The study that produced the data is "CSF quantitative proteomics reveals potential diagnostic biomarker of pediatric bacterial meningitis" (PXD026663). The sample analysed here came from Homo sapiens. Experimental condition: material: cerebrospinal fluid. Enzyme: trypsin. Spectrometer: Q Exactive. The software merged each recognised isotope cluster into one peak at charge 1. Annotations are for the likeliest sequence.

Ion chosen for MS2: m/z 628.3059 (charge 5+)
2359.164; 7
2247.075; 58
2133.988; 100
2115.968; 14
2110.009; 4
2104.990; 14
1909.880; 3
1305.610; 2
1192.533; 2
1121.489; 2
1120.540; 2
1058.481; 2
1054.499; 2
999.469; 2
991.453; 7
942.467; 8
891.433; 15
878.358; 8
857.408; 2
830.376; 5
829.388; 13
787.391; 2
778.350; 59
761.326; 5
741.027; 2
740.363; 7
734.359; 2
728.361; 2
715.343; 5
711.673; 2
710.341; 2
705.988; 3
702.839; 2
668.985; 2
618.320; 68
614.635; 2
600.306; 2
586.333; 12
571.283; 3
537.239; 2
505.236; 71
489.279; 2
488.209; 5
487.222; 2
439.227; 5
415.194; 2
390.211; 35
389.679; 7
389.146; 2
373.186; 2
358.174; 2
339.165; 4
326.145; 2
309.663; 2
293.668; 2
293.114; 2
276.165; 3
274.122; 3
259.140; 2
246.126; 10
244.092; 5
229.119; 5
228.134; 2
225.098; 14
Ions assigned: 2133.988 (b18); 505.236 (y4); 618.320 (y5); 778.350 (y6); 2247.075 (b19); 390.211 (y3); 891.433 (y7); 225.098 (b2); 2115.968 (b18-H2O); 829.388 (b7); 246.126 (internal LC[+57.0215]-CO); 942.467 (b8); 389.679 (y6^2); 439.227 (b4); 715.343 (b6); 229.119 (internal LD); 761.326 (y6-NH3); 244.092 (internal EN); 488.209 (y4-NH3); 274.122 (internal LC[+57.0215]); 276.165 (y2); 228.134 (internal NL); 487.222 (y4-H2O); 600.306 (y5-H2O); 358.174 (b6^2); 415.194 (b7^2); 373.186 (y3-NH3); 389.146 (internal C[+57.0215]LD); 668.985 (b17^3); 614.635 (b16^3); 259.140 (y2-NH3); 1054.499 (y17-NH3^2); 293.114 (internal YE); 309.663 (y5^2); 857.408 (b15^2); 1058.481 (b18-H2O^2); 787.391 (b20^3); 326.145 (b3)
Possible peptides:
1) HSTIFENLAN[+0.9840]KADRDQYELLC[+57.0215]LDNTR (75%)
2) HSTIFENLANKADR[+0.9840]DQYELLC[+57.0215]LDNTR (5%)
The peaks do not settle the modification site.
Source protein: Serotransferrin (TF, P02787) | Protein's organism: Homo sapiens | Observed mass: 3136.493 Da